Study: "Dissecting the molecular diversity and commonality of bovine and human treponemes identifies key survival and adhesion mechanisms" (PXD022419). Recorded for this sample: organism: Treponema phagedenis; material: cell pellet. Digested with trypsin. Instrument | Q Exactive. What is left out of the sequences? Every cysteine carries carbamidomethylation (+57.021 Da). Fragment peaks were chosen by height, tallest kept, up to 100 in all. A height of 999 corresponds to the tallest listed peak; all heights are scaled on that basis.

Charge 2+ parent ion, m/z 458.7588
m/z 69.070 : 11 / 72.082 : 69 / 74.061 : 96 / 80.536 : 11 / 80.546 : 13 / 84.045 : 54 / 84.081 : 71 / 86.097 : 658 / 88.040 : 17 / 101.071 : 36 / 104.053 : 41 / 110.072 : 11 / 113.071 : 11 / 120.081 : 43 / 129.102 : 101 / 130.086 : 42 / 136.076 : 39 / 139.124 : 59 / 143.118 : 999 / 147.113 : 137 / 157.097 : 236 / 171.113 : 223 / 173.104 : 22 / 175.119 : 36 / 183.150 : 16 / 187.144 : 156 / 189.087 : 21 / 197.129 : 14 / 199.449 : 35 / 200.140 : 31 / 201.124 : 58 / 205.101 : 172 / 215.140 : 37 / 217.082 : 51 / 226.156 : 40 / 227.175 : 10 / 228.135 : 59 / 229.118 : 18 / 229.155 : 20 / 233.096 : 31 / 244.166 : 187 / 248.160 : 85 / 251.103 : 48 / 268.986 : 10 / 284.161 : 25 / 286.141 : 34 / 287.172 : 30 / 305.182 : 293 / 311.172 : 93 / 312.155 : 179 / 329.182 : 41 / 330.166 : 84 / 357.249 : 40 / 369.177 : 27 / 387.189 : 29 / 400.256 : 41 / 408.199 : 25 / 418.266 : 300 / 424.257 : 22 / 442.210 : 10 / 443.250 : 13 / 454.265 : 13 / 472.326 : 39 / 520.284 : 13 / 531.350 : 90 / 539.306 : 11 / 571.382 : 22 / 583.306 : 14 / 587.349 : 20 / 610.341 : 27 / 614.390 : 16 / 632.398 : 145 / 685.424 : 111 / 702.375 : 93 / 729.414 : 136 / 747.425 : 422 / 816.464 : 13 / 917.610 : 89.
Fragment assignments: imm V (72.082) | imm T (74.061) | imm K-NH3 (84.081) | imm L/I (86.097) | imm D (88.040) | y1-H2O (129.102) | y1-NH3 (130.086) | y1 (147.113) | a2 (201.124) | b2 (229.118) | y2 (248.160) | b3 (286.141) | y3-H2O (287.172) | y3 (305.182) | y4-H2O (400.256) | y4 (418.266)
Candidate: IDGVNLGTK 0.80; alternatively TIDDLALR 0.10
The evidence is split between these peptides.
Further peaks fit a co-eluting peptide: TMNITLPK, 2+, precursor 459.26. Ions: b2 (233.096) | y2 (244.166) | y3 (357.249) | y5 (571.382) | y6 (685.424) | y7 (816.464)